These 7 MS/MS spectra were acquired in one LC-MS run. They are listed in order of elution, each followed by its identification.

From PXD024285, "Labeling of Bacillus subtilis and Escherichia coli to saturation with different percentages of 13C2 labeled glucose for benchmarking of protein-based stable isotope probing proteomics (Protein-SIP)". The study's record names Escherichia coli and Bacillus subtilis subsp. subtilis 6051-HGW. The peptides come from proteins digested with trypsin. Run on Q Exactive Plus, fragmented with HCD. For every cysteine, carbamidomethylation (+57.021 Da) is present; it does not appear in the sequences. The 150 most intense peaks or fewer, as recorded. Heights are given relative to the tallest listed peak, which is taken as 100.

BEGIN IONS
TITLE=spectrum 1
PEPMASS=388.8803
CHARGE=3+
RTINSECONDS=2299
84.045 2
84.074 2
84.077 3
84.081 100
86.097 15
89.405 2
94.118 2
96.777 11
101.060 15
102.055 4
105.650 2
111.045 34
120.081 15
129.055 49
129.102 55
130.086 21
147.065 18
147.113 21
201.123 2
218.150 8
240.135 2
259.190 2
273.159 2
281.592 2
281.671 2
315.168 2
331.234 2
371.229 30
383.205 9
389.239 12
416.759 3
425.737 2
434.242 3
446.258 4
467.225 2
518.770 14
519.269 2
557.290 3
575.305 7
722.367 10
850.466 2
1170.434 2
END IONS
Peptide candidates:
  KGEKFEDLAK, 0.99
Calculated mass: 1163.6186 Da
Mass error: +0.4 ppm
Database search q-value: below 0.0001
Source protein: Foldase protein PrsA (prsA, P24327)
Residues: 159-168
Organism: Bacillus subtilis
Annotation:
147.113 y1
218.150 y2
331.234 y3
446.258 y4
575.305 y5
722.367 y6
850.466 y7
425.737 y7^2
518.770 y9^2
315.168 b3
129.102 y1-H2O
130.086 y1-NH3
201.123 y2-NH3
557.290 y5-H2O
383.205 prec-NH3^3
84.045 Imm-E-H2O
84.081 Imm-K-NH3
86.097 Imm-L/I
102.055 Imm-E
120.081 Imm-F
519.269 y9^2 13C

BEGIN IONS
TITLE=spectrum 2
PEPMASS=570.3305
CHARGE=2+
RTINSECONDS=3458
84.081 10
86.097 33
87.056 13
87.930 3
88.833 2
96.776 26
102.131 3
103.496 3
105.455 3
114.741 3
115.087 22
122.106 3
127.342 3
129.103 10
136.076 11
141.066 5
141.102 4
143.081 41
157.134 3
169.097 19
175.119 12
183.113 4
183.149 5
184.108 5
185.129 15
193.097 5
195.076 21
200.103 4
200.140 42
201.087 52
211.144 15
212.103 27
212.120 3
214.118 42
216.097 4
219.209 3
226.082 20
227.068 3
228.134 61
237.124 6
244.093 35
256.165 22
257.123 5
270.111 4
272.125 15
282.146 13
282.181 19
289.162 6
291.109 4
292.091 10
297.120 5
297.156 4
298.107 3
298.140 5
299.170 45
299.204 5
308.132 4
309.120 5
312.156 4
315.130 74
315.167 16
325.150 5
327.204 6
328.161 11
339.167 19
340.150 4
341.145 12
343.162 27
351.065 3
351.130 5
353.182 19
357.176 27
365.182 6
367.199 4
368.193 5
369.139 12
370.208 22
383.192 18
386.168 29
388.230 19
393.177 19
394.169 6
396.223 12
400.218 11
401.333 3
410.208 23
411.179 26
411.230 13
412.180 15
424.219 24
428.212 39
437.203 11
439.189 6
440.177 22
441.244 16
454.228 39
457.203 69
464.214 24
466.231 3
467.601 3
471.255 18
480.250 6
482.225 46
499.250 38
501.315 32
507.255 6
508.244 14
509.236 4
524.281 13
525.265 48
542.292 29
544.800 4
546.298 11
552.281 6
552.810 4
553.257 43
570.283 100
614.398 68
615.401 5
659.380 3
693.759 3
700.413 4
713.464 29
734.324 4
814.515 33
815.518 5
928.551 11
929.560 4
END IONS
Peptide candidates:
  NPNTVILVNR, 0.99
Calculated mass: 1138.6459 Da
Mass error: +0.5 ppm
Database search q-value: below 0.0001
Source protein: Amidase enhancer (lytB, Q02113)
Residues: 84-93
Organism: Bacillus subtilis
Annotation:
175.119 y1
289.162 y2
388.230 y3
501.315 y4
614.398 y5
713.464 y6
814.515 y7
928.551 y8
212.103 b2
195.076 b2-NH3
308.132 b3-H2O
309.120 b3-NH3
509.236 b5-NH3
87.056 a1
184.108 a2
86.097 Imm-L/I
615.401 y5 13C
815.518 y7 13C
929.560 y8 13C

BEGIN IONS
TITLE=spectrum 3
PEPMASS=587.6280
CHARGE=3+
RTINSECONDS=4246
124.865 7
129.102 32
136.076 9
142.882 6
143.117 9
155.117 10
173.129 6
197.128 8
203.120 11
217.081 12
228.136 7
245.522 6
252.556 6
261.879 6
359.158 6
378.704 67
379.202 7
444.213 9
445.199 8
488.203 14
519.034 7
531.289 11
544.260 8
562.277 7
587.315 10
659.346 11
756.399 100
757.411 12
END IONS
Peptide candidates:
  VMMTVQTDVPQDQIR, 0.90
Calculated mass: 1759.8597 Da
Mass error: +1.4 ppm
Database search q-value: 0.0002
Source protein: Chorismate mutase AroH (aroH, P19080)
Residues: 91-105
Organism: Bacillus subtilis
Annotation:
531.289 y4
659.346 y5
756.399 y6
378.704 y6^2
562.277 b5
445.199 b4-H2O
544.260 b5-H2O
203.120 a2
197.128 int VP
217.081 int TD
228.136 int VQ
379.202 y6^2 13C

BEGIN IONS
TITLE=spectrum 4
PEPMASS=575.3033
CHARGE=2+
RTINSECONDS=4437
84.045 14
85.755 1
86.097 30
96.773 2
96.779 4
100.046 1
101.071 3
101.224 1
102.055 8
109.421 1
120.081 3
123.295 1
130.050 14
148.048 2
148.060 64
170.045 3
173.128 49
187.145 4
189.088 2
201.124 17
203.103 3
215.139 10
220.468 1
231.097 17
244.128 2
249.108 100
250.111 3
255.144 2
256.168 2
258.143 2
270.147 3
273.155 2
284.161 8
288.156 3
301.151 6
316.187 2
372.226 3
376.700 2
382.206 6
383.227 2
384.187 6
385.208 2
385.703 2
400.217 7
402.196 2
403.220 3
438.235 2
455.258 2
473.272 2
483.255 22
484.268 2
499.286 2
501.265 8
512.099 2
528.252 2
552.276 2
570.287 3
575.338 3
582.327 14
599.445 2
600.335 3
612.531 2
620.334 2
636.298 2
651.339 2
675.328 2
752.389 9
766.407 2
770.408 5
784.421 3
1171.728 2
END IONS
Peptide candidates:
  TVGSGVVSTITE, 0.99
Calculated mass: 1148.5925 Da
Mass error: -0.4 ppm
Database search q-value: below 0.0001
Source protein: Elongation factor Tu (tuf, P33166)
Residues: 385-396
Organism: Bacillus subtilis
Annotation:
148.060 y1
249.108 y2
201.124 b2
258.143 b3
402.196 b5
501.265 b6
600.335 b7
130.050 y1-H2O
231.097 y2-H2O
384.187 b5-H2O
483.255 b6-H2O
582.327 b7-H2O
770.408 b9-H2O
173.128 a2
473.272 a6
187.145 int TI-CO
189.088 int ST
215.139 int TI
244.128 int VGS
270.147 int VST-H2O
288.156 int VST
301.151 int VGSG
316.187 int TIT
403.220 int STIT
84.045 Imm-E-H2O
86.097 Imm-L/I
102.055 Imm-E
250.111 y2 13C

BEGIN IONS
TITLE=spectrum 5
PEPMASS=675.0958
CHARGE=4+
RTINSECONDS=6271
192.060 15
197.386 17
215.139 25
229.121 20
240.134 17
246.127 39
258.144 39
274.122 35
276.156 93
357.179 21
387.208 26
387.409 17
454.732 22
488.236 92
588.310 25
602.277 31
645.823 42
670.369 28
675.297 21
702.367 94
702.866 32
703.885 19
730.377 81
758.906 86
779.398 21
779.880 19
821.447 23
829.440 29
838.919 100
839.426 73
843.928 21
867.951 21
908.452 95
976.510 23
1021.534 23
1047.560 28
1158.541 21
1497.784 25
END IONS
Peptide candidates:
  LNKFFEEICLLDQAFVKNPDEK, 0.99
Calculated mass: 2696.3520 Da
Mass error: +0.8 ppm
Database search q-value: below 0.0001
Source protein: Elongation factor Ts (tsf, P80700)
Residues: 231-252
Organism: Bacillus subtilis
Annotation:
276.156 y2
488.236 y4
602.277 y5
730.377 y6
829.440 y7
976.510 y8
1047.560 y9
588.310 y10^2
645.823 y11^2
702.367 y12^2
758.906 y13^2
838.919 y14^2
779.398 b6
908.452 b7
454.732 b7^2
1021.534 b8
258.144 y2-H2O
357.179 y6-NH3^2
229.121 int LD
246.127 int IC-CO
274.122 int IC
387.208 int ICL
702.866 y12^2 13C
839.426 y14^2 13C

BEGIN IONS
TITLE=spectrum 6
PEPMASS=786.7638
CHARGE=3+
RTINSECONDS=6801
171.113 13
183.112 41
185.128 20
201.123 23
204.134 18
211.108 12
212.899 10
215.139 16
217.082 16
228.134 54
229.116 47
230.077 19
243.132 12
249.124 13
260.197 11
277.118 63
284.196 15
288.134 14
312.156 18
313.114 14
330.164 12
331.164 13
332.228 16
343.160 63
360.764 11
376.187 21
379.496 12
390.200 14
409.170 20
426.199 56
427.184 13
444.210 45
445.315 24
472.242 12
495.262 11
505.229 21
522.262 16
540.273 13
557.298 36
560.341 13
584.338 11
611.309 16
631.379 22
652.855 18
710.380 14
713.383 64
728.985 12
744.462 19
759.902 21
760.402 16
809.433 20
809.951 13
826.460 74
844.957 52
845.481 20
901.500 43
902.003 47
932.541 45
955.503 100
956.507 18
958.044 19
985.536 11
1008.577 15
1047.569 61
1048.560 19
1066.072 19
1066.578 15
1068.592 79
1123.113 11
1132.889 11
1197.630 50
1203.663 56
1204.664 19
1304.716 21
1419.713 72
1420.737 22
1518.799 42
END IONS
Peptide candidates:
  LNDTLIAVVDTGVDSTLADLKGK, 0.99
Calculated mass: 2357.2690 Da
Mass error: +0.3 ppm
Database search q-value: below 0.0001
Source protein: Cell wall-associated protease (wprA, P54423)
Residues: 453-475
Organism: Bacillus subtilis
Annotation:
204.134 y2
332.228 y3
445.315 y4
560.341 y5
631.379 y6
744.462 y7
932.541 y9
1047.569 y10
1203.663 y12
1304.716 y13
652.855 y13^2
1419.713 y14
710.380 y14^2
1518.799 y15
759.902 y15^2
809.433 y16^2
844.957 y17^2
901.500 y18^2
958.044 y19^2
1008.577 y20^2
1066.072 y21^2
1123.113 y22^2
228.134 b2
343.160 b3
444.210 b4
557.298 b5
211.108 b2-NH3
426.199 b4-H2O
427.184 b4-NH3
540.273 b5-NH3
171.113 int AV
185.128 int IA
201.123 int DL-CO
215.139 int TL
217.082 int DT
229.116 int DL
230.077 int ND
284.196 int IAV
312.156 int DTL-H2O
330.164 int DTL
760.402 y15^2 13C
902.003 y18^2 13C
1066.578 y21^2 13C
1204.664 y12 13C

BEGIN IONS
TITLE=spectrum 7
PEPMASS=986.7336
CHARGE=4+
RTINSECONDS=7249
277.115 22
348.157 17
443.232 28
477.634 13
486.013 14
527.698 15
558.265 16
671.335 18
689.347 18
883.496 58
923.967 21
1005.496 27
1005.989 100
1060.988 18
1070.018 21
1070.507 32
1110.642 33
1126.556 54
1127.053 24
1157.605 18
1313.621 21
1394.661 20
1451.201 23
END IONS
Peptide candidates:
  EFAIDLLNQLYENELEYTEDLYDQVGLSHDVKK, 0.90
Calculated mass: 3942.9051 Da
Mass error: +0.0 ppm
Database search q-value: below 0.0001
Source protein: Ribonucleoside-diphosphate reductase subunit beta (nrdF, P50621)
Residues: 226-258
Organism: Bacillus subtilis
Annotation:
883.496 y8
1110.642 y10
923.967 y16^2
1005.496 y17^2
1070.018 y18^2
1126.556 y19^2
277.115 b2
348.157 b3
689.347 b6
1157.605 b10
443.232 b4-H2O
558.265 b5-H2O
671.335 b6-H2O
1127.053 y19^2 13C